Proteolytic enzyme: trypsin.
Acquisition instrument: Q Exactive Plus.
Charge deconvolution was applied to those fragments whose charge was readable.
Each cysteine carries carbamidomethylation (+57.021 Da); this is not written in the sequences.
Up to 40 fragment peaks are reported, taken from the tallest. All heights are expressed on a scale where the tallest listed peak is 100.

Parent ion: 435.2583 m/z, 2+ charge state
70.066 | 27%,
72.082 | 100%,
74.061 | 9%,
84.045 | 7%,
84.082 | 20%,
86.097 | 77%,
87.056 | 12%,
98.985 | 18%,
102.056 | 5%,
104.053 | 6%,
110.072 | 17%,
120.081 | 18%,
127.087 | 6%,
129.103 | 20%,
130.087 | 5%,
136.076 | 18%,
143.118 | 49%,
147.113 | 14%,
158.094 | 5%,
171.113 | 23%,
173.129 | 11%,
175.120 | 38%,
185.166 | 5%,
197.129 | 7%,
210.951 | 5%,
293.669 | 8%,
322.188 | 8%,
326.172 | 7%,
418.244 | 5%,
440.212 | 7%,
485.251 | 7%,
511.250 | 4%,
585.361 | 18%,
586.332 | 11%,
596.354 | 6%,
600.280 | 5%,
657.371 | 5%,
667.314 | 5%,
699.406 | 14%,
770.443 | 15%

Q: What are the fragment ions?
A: 147.113 [y1]; 585.361 [y5]; 699.406 [y6]; 770.443 [y7]; 171.113 [b2]; 129.103 [y1-H2O]; 130.087 [y1-NH3]; 143.118 [a2]; 326.172 [internal PDL]; 440.212 [internal NPDL]; 70.066 [imm(P)]; 72.082 [imm(V)]; 84.082 [imm(K-NH3)]; 86.097 [imm(L/I)]; 87.056 [imm(N)]

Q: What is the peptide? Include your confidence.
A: VANPDLIK (0.98)

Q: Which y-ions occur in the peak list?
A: y1, y5, y6 and y7.